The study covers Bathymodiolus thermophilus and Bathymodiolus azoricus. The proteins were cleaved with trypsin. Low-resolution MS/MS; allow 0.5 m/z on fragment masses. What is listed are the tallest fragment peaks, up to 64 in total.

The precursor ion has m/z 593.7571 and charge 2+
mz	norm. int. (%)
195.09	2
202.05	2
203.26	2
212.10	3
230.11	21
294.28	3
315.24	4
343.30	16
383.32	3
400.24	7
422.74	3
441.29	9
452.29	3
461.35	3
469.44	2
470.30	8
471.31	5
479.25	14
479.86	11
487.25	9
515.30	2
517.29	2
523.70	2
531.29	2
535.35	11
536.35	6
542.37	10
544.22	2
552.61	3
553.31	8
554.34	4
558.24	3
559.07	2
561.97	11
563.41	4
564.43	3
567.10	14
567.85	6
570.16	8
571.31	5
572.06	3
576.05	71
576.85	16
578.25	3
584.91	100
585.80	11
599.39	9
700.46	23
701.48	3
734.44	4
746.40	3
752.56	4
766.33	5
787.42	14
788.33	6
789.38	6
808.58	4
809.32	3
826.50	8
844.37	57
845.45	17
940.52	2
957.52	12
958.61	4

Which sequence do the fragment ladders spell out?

The precursor ion at m/z 593.7571 carries charge 2+, so its neutral mass is 1185.500 Da.

y series, C-terminal end first, starting from the mass of water plus a proton (19.018):
y2 294.28: +275.26 = possibly F + K/Q, or K/Q + M(+15.99)
y3 441.29: +147.01 = a gap consistent with F, or M(+15.99)
y4 542.37: +101.08 = T
y5 599.39: +57.02 = G
y6 700.46: +101.07 = T
y7 787.42: +86.96 = S
y8 844.37: +56.95 = G
y9 957.52: +113.15 = L/I
Delta mass, final y ion to intact peptide (MH+): 228.99 = possibly D + N, or K/Q + T

b series, N-terminal end first, starting from the mass of a proton (1.007):
b2 230.11: +229.10 = possibly D + N, or K/Q + T
b3 343.30: +113.19 = L/I
b4 400.24: +56.94 = G
b5 487.25: +87.01 = S
b(n) 746.40: +259.15 = possibly C + R, or K/Q + M
The whole peptide (MH+ - H2O) lies 422.10 above the last b ion, matching an unread stretch

The steps fix (229.10 Da)LGSTGT(147.01 Da)(275.26 Da), where a mass stands for residues that they leave open. Leu and Ile weigh the same, so both are written L.

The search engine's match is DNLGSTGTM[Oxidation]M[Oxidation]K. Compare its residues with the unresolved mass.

229.10 = DN (calculated 229.070)
147.01 = M[Oxidation] (calculated 147.035)
275.26 = M[Oxidation]K (calculated 275.130)
The peptide's calculated mass is 1185.501 Da.

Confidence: almost certain
Assigned peaks:
202.05  a2
212.10  b2-H2O
230.11  b2
294.28  y2
315.24  a3
343.30  b3
383.32  b4-NH3
400.24  b4
441.29  y3
470.30  b5-NH3 or y9-H2O 2+
479.25  y9 2+
487.25  b5
542.37  y4
584.91  precursor-H2O 2+
599.39  y5
700.46  y6
701.48  y6 isotope
746.40  b8
787.42  y7
788.33  y7 isotope
826.50  y8-H2O
844.37  y8
845.45  y8 isotope
940.52  y9-NH3
957.52  y9
958.61  y9 isotope